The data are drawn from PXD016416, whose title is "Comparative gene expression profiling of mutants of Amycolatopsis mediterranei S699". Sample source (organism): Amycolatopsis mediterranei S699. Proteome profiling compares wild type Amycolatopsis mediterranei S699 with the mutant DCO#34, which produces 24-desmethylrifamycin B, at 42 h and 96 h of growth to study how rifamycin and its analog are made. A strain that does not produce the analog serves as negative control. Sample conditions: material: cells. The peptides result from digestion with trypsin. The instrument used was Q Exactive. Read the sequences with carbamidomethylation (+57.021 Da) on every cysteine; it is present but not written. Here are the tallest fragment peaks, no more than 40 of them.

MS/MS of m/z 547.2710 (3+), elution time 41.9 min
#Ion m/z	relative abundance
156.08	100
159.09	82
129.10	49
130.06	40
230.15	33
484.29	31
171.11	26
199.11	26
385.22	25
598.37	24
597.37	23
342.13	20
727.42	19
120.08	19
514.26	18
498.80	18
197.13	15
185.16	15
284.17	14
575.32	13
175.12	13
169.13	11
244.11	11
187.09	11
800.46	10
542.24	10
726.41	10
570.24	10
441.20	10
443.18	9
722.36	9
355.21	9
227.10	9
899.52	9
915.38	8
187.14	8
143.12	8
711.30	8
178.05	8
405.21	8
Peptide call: TPEDVEGWELVTKH
Posterior probability: 99%
Chemical formula: C73H110N18O25
Precursor error: +1.4 ppm
Intensity explained: 56%
Bond coverage: 9 of 13
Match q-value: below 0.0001
Protein's organism: Amycolatopsis mediterranei
Neutral mass: 1638.791 Da
Residues whose order the peaks leave open: T1-P2, E3-D4, E6-W8
Ion assignments:
156.08 y1
159.09 immonium W
171.11 a2
199.11 b2
227.10 PE internal
230.15 TK internal
244.11 GW internal
284.17 y2
342.13 PED internal
385.22 y3
441.20 PEDV internal
443.18 b4
484.29 y4
542.24 b5
570.24 PEDVE internal
597.37 y5
726.41 y6